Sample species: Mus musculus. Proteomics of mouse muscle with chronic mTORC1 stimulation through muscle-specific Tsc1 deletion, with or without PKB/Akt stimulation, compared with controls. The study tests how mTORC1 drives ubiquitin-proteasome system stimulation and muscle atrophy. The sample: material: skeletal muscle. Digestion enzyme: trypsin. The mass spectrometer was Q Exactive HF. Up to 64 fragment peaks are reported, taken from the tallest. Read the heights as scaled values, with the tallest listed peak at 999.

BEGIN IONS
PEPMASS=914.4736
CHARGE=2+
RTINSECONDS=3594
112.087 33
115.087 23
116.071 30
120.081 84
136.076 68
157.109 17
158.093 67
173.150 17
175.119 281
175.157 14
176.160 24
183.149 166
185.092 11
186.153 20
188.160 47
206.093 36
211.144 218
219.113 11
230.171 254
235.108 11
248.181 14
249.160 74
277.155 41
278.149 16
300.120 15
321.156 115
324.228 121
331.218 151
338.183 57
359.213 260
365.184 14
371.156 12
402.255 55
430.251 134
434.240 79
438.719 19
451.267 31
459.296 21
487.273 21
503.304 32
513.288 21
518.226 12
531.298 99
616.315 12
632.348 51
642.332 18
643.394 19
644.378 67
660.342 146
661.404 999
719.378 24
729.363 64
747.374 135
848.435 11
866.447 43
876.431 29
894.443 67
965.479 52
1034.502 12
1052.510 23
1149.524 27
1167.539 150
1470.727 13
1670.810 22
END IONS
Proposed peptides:
  [TMT6plex]-EATESFASDPILYR: high
Modified residues: a TMT 6/10/11-plex tag on the N-terminus; Mass error: +4.0 ppm; Bond coverage: 12 of 13; Protein's organism: Mus musculus
Peaks accounted for:
112.09	imm(R-NH3)
120.08	imm(F)
136.08	imm(Y)
157.11	y1-H2O
158.09	y1-NH3
175.12	y1
183.15	int. PI-CO
211.14	int. PI
219.11	int. FA
230.17	tag ion
235.11	int. SF
249.16	int. LY-CO
277.16	int. LY
300.12	int. SDP
321.16	y2-NH3
324.23	int. PIL
331.22	a1
338.18	y2
359.21	b1
371.16	int. ASDP
402.26	a2
430.25	b2
434.24	y3-NH3
451.27	y3
503.30	a3
513.29	b3-H2O
531.30	b3
632.35	a4
642.33	b4-H2O
644.38	y5-NH3
660.34	b4
661.40	y5
719.38	a5
729.36	b5-H2O
747.37	b5
866.45	a6
876.43	b6-H2O
894.44	b6
965.48	b7
1034.50	b8-H2O
1052.51	b8
1149.52	b9-H2O
1167.54	b9